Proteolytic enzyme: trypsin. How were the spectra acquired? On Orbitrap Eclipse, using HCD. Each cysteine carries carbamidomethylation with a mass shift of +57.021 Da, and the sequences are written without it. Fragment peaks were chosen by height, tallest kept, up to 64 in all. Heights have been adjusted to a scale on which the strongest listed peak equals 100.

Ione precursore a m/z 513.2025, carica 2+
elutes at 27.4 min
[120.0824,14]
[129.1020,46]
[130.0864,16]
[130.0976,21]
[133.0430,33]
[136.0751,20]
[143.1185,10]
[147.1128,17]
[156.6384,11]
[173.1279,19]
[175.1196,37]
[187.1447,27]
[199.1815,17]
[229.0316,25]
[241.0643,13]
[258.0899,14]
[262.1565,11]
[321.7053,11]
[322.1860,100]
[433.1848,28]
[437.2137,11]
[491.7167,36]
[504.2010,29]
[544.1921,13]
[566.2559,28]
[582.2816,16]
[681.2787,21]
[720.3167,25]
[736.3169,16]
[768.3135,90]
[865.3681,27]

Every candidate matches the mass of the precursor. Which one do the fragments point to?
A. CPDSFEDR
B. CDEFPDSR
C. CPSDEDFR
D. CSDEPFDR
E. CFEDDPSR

C, namely CPSDEDFR.

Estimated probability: 0.99
Fragment matches:
mz,ion
175.1196,y1
322.1860,y2
437.2137,y3
566.2559,y4
681.2787,y5
768.3135,y6
865.3681,y7
433.1848,y7²⁺
258.0899,b2
133.0430,a1
504.2010,prec-H2O²⁺
120.0824,imm(F)